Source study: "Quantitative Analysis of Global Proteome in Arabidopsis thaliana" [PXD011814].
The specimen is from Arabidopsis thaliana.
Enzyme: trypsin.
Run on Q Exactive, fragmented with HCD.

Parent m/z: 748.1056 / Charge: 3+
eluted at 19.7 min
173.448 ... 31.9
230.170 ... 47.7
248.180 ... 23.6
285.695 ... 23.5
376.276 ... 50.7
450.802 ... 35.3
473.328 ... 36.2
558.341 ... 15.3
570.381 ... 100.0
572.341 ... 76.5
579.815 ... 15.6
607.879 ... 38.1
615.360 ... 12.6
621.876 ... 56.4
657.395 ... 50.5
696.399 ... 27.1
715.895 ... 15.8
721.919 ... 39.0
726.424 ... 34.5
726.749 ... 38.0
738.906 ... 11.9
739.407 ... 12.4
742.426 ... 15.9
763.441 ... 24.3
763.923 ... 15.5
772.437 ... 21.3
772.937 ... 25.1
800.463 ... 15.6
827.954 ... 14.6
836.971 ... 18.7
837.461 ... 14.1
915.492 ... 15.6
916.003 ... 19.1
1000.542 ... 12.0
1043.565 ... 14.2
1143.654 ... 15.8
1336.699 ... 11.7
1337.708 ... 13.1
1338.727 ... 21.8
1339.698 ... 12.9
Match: [+229.1629]-VK[+229.1629]VDENVAETEPPK[+229.1629]
Confidence: good, 90%
Mods: a TMT 6/10/11-plex tag on the N-terminus, a TMT 6/10/11-plex tag on K2 and a TMT 6/10/11-plex tag on K14 | Monoisotopic mass: 2241.2825 Da | Precursor error: +5.6 ppm | Bond coverage: 9 of 13 | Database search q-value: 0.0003
Assigned peaks: 230.170 cleaved tag, 285.695 y(3) 2+, 376.276 y(1), 450.802 b(4) 2+, 473.328 y(2), 570.381 y(3), 572.341 b(6) 2+, 621.876 b(7) 2+, 657.395 b(8) 2+, 721.919 b(9) 2+, 742.426 p-NH3 3+, 763.441 b(10)-H2O 2+, 763.923 b(10)-NH3 2+, 772.437 b(10) 2+, 772.937 b(10) 2+ isotope, 800.463 y(5), 827.954 b(11)-H2O 2+, 836.971 b(11) 2+, 1000.542 y(7)